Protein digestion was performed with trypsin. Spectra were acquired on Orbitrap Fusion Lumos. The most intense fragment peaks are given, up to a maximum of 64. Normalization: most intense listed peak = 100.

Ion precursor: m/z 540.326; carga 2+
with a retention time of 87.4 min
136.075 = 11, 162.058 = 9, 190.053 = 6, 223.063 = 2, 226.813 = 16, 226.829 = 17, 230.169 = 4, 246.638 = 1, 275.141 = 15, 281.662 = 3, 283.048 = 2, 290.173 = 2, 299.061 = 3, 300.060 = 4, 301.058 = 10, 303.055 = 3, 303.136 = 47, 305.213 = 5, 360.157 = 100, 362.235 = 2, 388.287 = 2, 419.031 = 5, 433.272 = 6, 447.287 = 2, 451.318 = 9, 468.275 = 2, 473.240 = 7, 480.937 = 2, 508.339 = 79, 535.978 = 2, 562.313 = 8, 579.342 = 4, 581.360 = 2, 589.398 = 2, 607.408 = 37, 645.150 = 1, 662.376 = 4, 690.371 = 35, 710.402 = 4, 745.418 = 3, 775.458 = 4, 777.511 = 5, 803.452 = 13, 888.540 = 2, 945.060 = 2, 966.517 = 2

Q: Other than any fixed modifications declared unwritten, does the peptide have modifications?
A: Modified: yes (acetylation on the N-terminus, oxidation on M1 and a TMTpro tag on K7).

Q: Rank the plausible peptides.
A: (ac)-M(ox)IGLVGK(tmtpro) (very strong, 99%)

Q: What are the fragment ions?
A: 451.318 = y1, 508.339 = y2, 607.408 = y3, 777.511 = y5, 190.053 = b1, 303.136 = b2, 360.157 = b3, 473.240 = b4, 589.398 = y3-H2O, 162.058 = a1, 275.141 = a2, 305.213 = intact tag

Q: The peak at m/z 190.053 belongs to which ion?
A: That peak, m/z 190.053, is b1: the first residue (M), charge 1+.

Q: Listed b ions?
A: b1, b2, b3 and b4.